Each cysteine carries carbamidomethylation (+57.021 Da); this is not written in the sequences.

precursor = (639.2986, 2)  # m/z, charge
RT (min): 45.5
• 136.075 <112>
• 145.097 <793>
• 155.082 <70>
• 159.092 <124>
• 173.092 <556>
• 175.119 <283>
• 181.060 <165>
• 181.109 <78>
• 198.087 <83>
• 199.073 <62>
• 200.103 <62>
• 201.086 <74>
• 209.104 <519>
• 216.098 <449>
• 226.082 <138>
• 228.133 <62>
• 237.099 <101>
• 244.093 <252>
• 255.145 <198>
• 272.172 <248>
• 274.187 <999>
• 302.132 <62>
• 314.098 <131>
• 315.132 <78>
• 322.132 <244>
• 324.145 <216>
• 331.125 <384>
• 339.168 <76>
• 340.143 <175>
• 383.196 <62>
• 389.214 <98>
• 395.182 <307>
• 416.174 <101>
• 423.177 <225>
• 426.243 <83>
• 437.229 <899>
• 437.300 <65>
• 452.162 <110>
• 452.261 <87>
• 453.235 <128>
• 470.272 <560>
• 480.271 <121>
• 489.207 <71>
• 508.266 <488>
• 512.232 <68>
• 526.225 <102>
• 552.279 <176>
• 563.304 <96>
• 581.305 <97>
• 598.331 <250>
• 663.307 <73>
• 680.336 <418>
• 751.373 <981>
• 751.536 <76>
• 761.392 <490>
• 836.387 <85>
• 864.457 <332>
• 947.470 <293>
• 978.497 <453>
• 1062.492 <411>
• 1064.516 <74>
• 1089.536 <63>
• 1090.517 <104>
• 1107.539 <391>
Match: SQDWYQPTPR (very high)
Modified residues: none
Elemental formula: C57H80N16O18
Monoisotopic mass: 1276.5836 Da
Error: -0.8 ppm
Share of listed intensity explained: 28%
Cleavages seen: 7 of 9
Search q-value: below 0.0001
Organism: Cupriavidus metallidurans
Ions assigned:
m/z 136.08: imm Y
m/z 159.09: imm W
m/z 175.12: y1
m/z 198.09: b2-H2O
m/z 199.07: b2-NH3
m/z 216.10: b2
m/z 255.15: y2-NH3
m/z 272.17: y2
m/z 314.10: b3-NH3
m/z 331.13: b3
m/z 452.26: y4-H2O
m/z 470.27: y4
m/z 581.31: y5-NH3
m/z 598.33: y5
m/z 761.39: y6
m/z 947.47: y7
m/z 1062.49: y8

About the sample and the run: The biological material was derived from Cupriavidus metallidurans CH34. Sample details: medium: Tris-buffered mineral salt medium with sodium gluconate. Protease used: trypsin. Instrument: Orbitrap Exploris 480 (fragmentation by HCD).